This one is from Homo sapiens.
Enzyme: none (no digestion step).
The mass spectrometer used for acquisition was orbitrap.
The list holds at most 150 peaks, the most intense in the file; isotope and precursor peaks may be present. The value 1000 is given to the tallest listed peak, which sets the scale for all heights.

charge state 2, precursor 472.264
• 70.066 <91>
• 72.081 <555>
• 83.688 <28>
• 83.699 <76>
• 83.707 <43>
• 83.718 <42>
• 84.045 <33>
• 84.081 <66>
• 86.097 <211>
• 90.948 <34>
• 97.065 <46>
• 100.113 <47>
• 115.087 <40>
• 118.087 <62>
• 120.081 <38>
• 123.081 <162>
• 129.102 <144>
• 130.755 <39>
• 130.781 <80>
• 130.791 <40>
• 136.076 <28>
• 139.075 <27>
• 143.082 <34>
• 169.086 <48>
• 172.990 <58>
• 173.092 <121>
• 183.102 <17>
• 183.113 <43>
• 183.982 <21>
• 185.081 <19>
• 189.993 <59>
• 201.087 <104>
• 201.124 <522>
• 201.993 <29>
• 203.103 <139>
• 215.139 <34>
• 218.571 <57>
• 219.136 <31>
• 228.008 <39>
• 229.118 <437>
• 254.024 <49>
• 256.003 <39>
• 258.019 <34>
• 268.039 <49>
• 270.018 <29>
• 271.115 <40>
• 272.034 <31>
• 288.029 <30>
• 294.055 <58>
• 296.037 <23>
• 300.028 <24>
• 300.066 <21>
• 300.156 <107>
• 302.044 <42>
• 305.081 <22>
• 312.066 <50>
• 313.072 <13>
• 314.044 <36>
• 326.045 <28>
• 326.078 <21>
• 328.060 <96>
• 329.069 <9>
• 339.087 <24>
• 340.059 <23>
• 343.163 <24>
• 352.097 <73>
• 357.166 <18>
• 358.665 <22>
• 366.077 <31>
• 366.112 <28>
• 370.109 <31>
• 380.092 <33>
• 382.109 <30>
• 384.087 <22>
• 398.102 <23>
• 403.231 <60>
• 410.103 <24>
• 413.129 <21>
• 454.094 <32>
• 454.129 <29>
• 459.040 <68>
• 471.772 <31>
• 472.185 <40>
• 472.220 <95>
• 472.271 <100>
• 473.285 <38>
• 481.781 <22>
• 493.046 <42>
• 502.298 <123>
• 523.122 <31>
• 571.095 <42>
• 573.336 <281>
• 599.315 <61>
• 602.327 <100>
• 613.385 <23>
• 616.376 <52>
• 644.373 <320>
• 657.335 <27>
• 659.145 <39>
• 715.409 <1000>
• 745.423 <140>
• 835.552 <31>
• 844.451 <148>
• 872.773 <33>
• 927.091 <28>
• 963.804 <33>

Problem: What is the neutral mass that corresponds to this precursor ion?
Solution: 942.513 Da, calculated as (m/z − 1.00728) × 2.

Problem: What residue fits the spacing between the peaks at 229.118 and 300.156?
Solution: The residue matching the gap of 71.038 is alanine (A), residue mass 71.037.

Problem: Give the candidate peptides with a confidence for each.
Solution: VEAAAVRDI
Match confidence: very strong, 99%
Close rivals: none in contention

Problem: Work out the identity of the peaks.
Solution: 72.081 immonium V; 84.045 immonium E-H2O; 86.097 immonium L/I; 115.087 AA-CO internal; 143.082 AA internal; 173.092 EA-CO internal; 201.087 EA internal; 201.124 a2; 229.118 b2; 300.156 b3; 343.163 EAAA internal; 403.231 y3; 502.298 y4; 573.336 y5; 644.373 y6; 715.409 y7; 844.451 y8